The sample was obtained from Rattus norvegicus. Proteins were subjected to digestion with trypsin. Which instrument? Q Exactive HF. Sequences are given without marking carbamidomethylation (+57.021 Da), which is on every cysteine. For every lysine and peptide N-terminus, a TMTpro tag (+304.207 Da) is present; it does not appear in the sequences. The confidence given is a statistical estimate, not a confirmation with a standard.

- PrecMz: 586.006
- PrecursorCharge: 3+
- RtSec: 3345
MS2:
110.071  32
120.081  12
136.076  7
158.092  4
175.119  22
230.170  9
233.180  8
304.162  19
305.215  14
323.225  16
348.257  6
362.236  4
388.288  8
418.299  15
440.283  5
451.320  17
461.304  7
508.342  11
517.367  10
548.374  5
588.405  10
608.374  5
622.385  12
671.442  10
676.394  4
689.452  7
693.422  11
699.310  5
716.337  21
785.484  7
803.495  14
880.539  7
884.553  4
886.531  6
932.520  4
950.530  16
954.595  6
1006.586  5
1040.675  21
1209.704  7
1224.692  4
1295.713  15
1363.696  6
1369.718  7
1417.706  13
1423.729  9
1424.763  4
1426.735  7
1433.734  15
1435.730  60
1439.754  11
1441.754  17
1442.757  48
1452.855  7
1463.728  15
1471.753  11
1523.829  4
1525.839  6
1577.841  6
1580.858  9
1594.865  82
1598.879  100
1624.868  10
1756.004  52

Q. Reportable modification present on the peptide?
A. No, none to report.

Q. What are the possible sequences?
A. GVFKPWEER (high)

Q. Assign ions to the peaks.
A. imm F (120.081); y1-NH3 (158.092); y1 (175.119); y2 (304.162); tag ion (305.215); b1 (362.236); b2 (461.304); b3 (608.374); y5-NH3 (699.310); y5 (716.337); b4 (1040.675); y7 (1295.713); b7 (1452.855); parent (1756.004)

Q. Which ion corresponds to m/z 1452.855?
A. mz=1452.855; ion=b7; description=the first 7 residues (GVFKPWE), charge 1+

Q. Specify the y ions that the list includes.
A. y1, y2, y5 and y7.